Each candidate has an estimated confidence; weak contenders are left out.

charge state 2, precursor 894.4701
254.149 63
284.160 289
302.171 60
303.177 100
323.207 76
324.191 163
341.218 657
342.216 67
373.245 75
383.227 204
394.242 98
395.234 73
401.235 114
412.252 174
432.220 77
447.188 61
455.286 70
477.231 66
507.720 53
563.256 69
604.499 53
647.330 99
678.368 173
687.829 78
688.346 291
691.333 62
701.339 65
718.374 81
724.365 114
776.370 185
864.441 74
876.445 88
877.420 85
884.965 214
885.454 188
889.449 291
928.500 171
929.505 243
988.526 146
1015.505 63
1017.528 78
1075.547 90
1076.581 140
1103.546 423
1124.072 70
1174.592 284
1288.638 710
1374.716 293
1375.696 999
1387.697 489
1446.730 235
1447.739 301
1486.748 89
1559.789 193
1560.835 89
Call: LSTVVNADVLNVMEAGR (99%)
Molecular formula: C75H130N22O26S
Bond coverage: 11 of 16
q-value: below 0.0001
Protein match: ABC transporter, permease/ATP-binding protein (MXAN_4716, Q1D395)
Location: 544-560
Measured neutral mass: 1786.926 Da
Fragment assignments:
* 1288.638 = y12
* 1387.697 = y13
* 1103.546 = y10
* 889.449 = y8
* 284.160 = b3-18
* 1174.592 = y11
* 383.227 = b4-18
* 885.454 = p-18(2+)
* 776.370 = y7
* 988.526 = y9
* 401.235 = b4
* 303.177 = y3
* 1486.748 = y14
* 432.220 = y4
* 373.245 = a4
* 563.256 = y5
* 302.171 = b3
Further peaks fit a co-eluting peptide: QVLAPSDFPLAGLDQSK (2+), giving b3 341.218, b4 412.252, y4 477.231, y6 647.330, y7 718.374

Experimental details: The sample under study is from Myxococcus xanthus DK 1622. Experimental condition: strain: DK1622 background; material: cells. Proteins were proteolysed with trypsin. Acquisition: HCD on Orbitrap Exploris 480.